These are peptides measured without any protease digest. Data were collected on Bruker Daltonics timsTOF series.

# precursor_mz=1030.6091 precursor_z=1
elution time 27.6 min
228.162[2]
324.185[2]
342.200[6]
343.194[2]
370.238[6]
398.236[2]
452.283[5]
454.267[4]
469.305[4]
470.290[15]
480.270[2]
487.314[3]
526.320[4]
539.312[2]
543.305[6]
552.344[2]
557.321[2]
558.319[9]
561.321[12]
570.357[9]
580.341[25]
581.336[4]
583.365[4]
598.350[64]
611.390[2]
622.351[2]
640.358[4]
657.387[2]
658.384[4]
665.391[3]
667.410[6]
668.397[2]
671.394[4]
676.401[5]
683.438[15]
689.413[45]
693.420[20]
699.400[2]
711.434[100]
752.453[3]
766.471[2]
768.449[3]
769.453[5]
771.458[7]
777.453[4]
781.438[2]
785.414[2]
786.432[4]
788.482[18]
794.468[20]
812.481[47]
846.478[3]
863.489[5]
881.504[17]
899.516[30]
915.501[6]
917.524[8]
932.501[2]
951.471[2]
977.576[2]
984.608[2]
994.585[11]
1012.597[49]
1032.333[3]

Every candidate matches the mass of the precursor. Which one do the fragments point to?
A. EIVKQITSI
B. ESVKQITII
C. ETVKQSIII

The answer is A.

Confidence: 0.99
Fragment ions:
342.200: b3
343.194: internal QIT
370.238: internal KQI
452.283: b4-18
469.305: internal IVKQ
470.290: b4
543.305: y5-18
561.321: y5
570.357: a5
580.341: b5-18
581.336: b5-18 isotope
598.350: b5
683.438: a6
689.413: y6
693.420: b6-18
711.434: b6
771.458: y7-17
788.482: y7
794.468: b7-18
812.481: b7
881.504: b8-18
899.516: b8
1012.597: p-18